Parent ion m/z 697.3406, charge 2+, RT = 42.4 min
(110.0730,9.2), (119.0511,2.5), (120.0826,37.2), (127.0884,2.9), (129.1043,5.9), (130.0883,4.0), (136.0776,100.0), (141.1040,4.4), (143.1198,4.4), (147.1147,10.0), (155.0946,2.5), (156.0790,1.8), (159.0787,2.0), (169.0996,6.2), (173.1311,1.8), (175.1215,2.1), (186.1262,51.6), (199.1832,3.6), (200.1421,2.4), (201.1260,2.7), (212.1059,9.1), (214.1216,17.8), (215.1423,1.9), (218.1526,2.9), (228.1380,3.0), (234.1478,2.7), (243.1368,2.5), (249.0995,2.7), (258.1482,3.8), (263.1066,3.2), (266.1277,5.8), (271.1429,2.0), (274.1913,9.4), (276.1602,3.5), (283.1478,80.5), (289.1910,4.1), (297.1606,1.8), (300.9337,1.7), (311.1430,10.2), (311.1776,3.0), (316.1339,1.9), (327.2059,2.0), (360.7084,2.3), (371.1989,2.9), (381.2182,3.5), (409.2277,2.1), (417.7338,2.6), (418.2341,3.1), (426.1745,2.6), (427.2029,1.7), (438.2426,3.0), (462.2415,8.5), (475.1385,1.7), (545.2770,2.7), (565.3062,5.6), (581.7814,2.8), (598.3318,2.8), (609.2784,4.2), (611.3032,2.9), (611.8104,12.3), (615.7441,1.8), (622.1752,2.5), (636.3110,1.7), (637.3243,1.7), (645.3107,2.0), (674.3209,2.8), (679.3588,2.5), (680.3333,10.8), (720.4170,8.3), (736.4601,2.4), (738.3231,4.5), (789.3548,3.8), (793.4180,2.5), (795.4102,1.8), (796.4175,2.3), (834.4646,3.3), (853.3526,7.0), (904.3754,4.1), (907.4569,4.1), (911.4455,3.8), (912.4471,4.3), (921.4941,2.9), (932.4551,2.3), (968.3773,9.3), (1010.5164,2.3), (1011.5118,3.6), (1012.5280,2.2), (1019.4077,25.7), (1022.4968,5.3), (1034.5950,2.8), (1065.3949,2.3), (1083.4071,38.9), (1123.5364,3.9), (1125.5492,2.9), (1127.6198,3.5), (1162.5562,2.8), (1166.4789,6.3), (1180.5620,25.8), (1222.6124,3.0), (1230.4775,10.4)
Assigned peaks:
147.1147,y1 +K
218.1526,y2 +A
289.1910,y3 +A
418.2341,y4 +E
565.3062,y5 +F
680.3333,y6 +D
793.4180,y7 +I
907.4569,y8 +N
1022.4968,y9 +D
1123.5364,y10 +T
1180.5620,y11 +G
214.1216,b2 +NV
271.1429,b3 +G
129.1043,y1-H2O
130.0883,y1-NH3
200.1421,y2-H2O
201.1260,y2-NH3
1162.5562,y11-H2O
581.7814,y11-H2O++
186.1262,a2
258.1482,int. VGT
120.0826,immonium F
ID: NVGTDNIDFEAAK (0.99)
PTMs: none | Calculated monoisotopic mass: 1392.6521 Da | Precursor error: +10.4 ppm | Cleavages seen: 11 of 12 | Residues whose order the peaks leave open: N1-V2
Likely co-fragmented peptide: YFDDDEM(ox)WEK (2+), giving y2 276.1602, b2 311.1430, b3 426.1745, y3 462.2415, y4 609.2784, y5 738.3231, y6 853.3526, y7 968.3773, y8 1083.4071, y9 1230.4775

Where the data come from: Sample details: material: bacterial cells; medium: meat simulation medium; time: exponential growth phase. The peptides come from proteins digested with trypsin. Run on Q Exactive HF-X, fragmented with HCD.